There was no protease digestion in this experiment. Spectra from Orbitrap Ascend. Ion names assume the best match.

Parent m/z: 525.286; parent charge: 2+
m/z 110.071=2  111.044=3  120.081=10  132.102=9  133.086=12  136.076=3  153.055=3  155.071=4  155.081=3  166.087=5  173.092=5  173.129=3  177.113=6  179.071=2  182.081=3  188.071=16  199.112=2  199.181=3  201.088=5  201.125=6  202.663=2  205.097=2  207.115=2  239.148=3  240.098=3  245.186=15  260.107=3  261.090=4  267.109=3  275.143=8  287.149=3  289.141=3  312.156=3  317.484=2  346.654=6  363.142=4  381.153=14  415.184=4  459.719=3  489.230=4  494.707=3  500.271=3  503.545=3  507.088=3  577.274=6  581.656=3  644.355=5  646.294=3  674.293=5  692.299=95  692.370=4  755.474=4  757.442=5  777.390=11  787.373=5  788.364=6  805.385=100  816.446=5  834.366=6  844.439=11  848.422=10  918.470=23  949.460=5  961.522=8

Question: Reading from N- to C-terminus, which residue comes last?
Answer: L/I, that is, leucine or isoleucine.

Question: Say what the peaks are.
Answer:
m/z 110.071: H immonium
m/z 132.102: y1
m/z 245.186: y2
m/z 267.109: b2
m/z 289.141: b5(2+)
m/z 312.156: int(PVD)
m/z 346.654: b6(2+)
m/z 363.142: b3-18
m/z 381.153: b3
m/z 577.274: b5
m/z 674.293: b6-18
m/z 692.299: b6
m/z 777.390: a7
m/z 787.373: b7-18
m/z 788.364: b7-17
m/z 805.385: b7
m/z 918.470: b8

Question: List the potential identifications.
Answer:
1. HENPVDILI (prob. 99%)